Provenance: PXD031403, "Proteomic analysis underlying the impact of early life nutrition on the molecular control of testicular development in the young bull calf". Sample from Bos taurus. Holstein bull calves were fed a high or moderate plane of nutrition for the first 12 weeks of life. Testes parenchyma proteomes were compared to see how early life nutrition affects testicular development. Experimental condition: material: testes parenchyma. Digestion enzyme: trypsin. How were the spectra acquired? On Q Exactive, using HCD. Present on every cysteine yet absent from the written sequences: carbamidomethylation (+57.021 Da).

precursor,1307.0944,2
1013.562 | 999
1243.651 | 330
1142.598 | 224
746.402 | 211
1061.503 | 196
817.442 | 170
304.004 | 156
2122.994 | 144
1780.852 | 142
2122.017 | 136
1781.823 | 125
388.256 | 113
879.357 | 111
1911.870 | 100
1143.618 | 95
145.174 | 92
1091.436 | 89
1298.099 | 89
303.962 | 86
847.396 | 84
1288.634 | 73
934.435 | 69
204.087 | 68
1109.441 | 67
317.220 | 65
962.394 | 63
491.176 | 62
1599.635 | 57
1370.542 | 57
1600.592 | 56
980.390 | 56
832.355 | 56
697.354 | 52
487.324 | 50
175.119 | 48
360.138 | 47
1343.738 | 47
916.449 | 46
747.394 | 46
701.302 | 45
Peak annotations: 317.22 (y3) | 360.14 (b3) | 388.26 (y4) | 487.32 (y5) | 746.40 (y8) | 817.44 (y9) | 1013.56 (y11) | 1142.60 (y12) | 1243.65 (y13) | 1298.10 (parent-H2O(2+)) | 1370.54 (b11)
Candidates, best first:
- TEEPLM[Oxidation]CAYCVTEPVAGSDVAGIK (prob. 75%)
- TEEP[Oxidation]LMCAYCVTEPVAGSDVAGIK (prob. 10%)
The peaks do not settle the modification site.
Protein: Medium-chain specific acyl-CoA dehydrogenase, mitochondrial (ACADM, Q3SZB4) | Position in protein: 150-173 | Protein's organism: Bos taurus | Neutral mass: 2612.174 Da